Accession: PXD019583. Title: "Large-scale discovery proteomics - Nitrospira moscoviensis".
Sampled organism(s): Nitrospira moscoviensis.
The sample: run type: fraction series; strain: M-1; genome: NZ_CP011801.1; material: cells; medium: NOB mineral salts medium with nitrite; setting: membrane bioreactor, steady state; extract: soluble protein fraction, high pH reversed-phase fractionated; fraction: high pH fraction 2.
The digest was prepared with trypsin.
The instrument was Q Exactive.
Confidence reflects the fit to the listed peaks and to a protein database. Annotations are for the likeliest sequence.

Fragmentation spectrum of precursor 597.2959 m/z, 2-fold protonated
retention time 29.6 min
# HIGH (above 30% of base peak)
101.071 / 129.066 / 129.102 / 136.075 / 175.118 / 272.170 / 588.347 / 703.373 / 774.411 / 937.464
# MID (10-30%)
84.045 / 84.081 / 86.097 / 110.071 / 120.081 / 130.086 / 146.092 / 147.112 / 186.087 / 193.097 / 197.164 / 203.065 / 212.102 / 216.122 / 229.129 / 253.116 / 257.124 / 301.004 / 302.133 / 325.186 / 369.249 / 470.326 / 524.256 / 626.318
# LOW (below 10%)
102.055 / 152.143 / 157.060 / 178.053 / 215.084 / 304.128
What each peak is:
175.12	y1+ +R
588.35	y5+
703.37	y6+ +D
774.41	y7+ +A
937.46	y8+ +Y
129.07	b2+ +AG
257.12	b3+ +Q
101.07	a2+
229.13	a3+
186.09	internal GQ
203.07	internal DS
84.05	imm. Q-NH3
86.10	imm. L/I
136.08	imm. Y
Possible peptides: {"AGQYADSNLVR": "very high"}
Chemical formula: C50H80N16O18; Theoretical neutral mass: 1192.5836 Da; Cleavages seen: 6 of 10; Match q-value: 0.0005; Taxon: Nitrospira moscoviensis